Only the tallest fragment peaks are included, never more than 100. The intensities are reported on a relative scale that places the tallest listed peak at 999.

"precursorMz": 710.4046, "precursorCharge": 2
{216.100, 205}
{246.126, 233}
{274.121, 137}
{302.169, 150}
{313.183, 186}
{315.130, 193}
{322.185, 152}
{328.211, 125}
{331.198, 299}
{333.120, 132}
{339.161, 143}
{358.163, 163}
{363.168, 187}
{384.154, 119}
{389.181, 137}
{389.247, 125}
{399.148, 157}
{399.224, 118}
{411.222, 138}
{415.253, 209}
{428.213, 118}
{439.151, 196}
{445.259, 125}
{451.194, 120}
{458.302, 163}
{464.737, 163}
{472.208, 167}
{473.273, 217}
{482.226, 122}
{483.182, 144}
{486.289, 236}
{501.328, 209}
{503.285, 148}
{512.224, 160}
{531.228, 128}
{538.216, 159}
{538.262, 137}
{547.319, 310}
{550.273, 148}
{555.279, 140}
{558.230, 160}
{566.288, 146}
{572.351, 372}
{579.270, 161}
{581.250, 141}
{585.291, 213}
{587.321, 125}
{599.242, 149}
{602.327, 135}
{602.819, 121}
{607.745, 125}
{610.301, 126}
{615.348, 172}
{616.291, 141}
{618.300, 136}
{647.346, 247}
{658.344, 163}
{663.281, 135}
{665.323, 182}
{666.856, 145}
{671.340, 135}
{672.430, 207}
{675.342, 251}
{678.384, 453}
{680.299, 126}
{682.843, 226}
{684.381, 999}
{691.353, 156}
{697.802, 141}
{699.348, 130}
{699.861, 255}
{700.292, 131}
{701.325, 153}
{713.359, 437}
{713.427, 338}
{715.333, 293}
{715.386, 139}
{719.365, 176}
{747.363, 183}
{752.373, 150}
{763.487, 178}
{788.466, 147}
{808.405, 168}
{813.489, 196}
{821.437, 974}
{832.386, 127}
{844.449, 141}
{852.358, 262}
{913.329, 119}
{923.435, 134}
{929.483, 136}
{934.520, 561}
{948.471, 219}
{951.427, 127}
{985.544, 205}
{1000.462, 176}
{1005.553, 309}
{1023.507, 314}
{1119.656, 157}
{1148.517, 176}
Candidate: STLLALHHSATLR - 0.99
Precursor error: -3.3 ppm
Bond coverage: 7 of 12
Assigned peaks:
b(3): 302.169
int(ALH): 322.185
y(3): 389.247
y(7)++: 411.222
b(4): 415.253
b(5): 486.289
y(9)++: 503.285
y(5): 547.319
y(6): 684.381
y(7): 821.437
y(8): 934.520
y(9): 1005.553
Another precursor seems to contribute: AVLDEGGSGPGSNGDAAVATRPK (3+), giving b(4) 399.224, y(5) 572.351, b(6) 585.291, y(8) 813.489, y(10) 985.544

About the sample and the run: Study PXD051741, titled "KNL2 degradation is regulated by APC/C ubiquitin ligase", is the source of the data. The specimen is from Arabidopsis thaliana. The sample: extract: IgG bead affinity purification, in-gel tryptic digest. Digestion was done with trypsin. Spectrometer: maXis.